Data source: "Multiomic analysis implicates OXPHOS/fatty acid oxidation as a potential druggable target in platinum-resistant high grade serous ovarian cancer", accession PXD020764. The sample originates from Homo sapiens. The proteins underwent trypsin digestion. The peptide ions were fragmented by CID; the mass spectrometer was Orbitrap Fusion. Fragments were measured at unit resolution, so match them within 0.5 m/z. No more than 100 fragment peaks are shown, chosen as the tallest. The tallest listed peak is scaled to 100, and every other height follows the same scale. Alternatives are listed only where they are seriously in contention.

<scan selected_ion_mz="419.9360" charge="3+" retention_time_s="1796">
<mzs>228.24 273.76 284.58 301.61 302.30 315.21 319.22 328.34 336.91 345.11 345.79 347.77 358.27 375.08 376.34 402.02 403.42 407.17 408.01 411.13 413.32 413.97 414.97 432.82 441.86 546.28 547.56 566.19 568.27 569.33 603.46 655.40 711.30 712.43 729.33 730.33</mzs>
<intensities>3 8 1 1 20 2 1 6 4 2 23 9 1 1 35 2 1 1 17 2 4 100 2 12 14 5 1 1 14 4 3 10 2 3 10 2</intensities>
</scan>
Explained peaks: y1 at 376.34 | y2 at 546.28 | y2^2+ at 273.76 | y3 at 603.46 | y3^2+ at 302.30 | y4^2+ at 345.79 | b4 at 568.27 | b5 at 655.40 | b5^2+ at 328.34 | b6 at 712.43 | y4-18^2+ at 336.91 | b6-18^2+ at 347.77 | b7-18^2+ at 432.82 | b7^2+ or y6-18^2+ at 441.86 | p-18^3+ at 413.97 | b4 M+1 at 569.33
Best hit: [TMT6plex]-AGPLSGK[Acetyl]K[TMT6plex]
Match probability: 0.99
Formula: C51[13C]8H102N12[15N]2O15
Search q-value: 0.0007
Source protein: Probable ATP-dependent RNA helicase DDX5 (DDX5, P17844)
Order not fixed by the main ion series: A1-L4